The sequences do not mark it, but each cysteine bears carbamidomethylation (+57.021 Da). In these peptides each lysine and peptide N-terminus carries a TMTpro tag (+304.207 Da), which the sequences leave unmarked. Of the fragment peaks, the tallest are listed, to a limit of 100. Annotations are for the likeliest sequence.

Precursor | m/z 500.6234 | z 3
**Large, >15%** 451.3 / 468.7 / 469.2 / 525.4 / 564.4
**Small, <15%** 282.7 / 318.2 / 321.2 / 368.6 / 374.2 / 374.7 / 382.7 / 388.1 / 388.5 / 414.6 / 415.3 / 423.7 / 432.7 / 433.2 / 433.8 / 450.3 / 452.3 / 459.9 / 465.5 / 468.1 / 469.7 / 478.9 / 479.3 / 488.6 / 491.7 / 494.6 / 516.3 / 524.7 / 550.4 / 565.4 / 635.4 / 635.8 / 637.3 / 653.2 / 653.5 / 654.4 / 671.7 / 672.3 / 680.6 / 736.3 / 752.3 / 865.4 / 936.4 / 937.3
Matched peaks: 282.7 is y2++; 382.7 is y4++; 433.2 is b6++ or y1-H2O+; 451.3 is y1+; 452.3 is y1+ M+1; 459.9 is b7-H2O++; 468.7 is b7++; 494.6 is parent-H2O+++; 516.3 is b8-H2O++; 525.4 is b8++; 564.4 is y2+; 565.4 is y2+ M+1; 635.4 is y3+; 936.4 is b7+; 937.3 is b7+ M+1
Putative peptide: ASSGEEALK (very high)
Chemical formula: C52[13C]14H112N12[15N]4O22
Mass error: -0.3 ppm
Matched intensity: 80%
Backbone bonds with an ion: 4 of 8
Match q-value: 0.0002
Measured neutral mass: 1498.848 Da

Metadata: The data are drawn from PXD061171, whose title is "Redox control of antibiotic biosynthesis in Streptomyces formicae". The analysed material came from Streptomyces formicae. The protease used was trypsin. Which instrument and fragmentation? Orbitrap Eclipse and CID. The fragment scans are low resolution (about ±0.5 m/z).